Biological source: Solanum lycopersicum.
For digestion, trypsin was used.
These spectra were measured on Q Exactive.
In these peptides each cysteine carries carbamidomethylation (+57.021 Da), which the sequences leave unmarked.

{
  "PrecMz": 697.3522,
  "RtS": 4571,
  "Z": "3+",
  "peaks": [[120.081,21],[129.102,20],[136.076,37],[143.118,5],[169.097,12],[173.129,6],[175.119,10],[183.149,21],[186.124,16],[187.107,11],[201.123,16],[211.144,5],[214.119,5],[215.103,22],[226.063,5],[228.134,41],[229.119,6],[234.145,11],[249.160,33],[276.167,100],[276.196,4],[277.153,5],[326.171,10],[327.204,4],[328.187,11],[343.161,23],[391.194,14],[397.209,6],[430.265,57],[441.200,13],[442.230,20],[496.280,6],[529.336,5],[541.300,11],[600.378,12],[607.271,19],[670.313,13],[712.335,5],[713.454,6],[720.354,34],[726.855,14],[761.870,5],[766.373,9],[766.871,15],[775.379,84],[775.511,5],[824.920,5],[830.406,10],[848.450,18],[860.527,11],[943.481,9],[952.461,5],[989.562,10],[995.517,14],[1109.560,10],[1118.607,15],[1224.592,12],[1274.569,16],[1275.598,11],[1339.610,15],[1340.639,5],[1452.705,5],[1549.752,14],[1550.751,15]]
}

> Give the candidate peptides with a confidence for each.
VDLNVPLDDNFKITDDTR
Confidence: confident

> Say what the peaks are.
175.119 is y1+, 276.167 is y2+, 391.194 is y3+, 607.271 is y5+, 720.354 is y6+, 848.450 is y7+, 995.517 is y8+, 1109.560 is y9+, 1224.592 is y10+, 1339.610 is y11+, 670.313 is y11++, 1452.705 is y12+, 726.855 is y12++, 1549.752 is y13+, 775.379 is y13++, 824.920 is y14++, 215.103 is b2+, 328.187 is b3+, 442.230 is b4+, 541.300 is b5+, 766.373 is y13-H2O++, 766.871 is y13-NH3++, 187.107 is a2+, 183.149 is internal PL-CO, 186.124 is internal NV-CO, 201.123 is internal DL-CO, 211.144 is internal PL, 214.119 is internal NV, 228.134 is internal LN, 229.119 is internal DL, 326.171 is internal PLD, 327.204 is internal LNV, 343.161 is internal DLN, 441.200 is internal PLDD, 120.081 is imm(F), 1550.751 is y13+ M+1

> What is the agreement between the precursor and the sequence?
Calculation gives m/z 697.3515, hence an error of +1.0 ppm.

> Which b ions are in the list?
b2, b3, b4 and b5.

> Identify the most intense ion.
Ion: y2+. m/z: 276.167. Corresponds to the last 2 residues (TR), charge 1+.